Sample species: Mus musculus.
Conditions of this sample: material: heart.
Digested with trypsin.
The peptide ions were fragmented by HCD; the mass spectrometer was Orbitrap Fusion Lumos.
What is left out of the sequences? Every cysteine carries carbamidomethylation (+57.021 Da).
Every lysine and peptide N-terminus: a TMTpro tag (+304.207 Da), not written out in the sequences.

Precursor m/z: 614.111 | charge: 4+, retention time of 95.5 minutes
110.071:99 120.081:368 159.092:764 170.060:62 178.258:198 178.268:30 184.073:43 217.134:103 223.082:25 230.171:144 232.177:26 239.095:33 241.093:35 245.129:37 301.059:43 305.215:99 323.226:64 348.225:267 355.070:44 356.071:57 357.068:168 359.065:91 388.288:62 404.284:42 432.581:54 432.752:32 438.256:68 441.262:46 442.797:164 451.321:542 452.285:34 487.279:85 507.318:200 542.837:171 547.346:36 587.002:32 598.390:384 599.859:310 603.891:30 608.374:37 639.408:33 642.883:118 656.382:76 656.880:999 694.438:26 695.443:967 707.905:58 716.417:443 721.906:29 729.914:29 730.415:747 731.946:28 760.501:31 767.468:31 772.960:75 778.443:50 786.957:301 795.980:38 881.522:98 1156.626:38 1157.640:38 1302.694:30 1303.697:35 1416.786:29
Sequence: FKEANNFLWPFK
Estimated confidence: 99%
PTMs: only the fixed ones | Elemental formula: C101[13C]21H180N20[15N]6O26 | Calculated mass: 2452.4089 Da | Cleavages seen: 11 of 11 | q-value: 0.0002 | Source protein: Large ribosomal subunit protein uL30 (Rpl7, P14148) | Precursor neutral mass: 2452.415 Da
Annotated peaks: {"y1": 451.321, "y2": 598.390, "y3": 695.443, "y3^2": 348.225, "y4": 881.522, "y4^2": 441.262, "b1": 452.285, "b2^2": 442.797, "b3^2": 507.318, "b4^2": 542.837, "b5^2": 599.859, "b6^2": 656.880, "b7^2": 730.415, "b8^2": 786.957, "y4-17^2": 432.752, "b7-17^2": 721.906, "b8-17^2": 778.443, "int(PF-28)": 217.134, "int(PF)": 245.129, "F immonium": 120.081, "W immonium": 159.092, "cleaved tag": 305.215}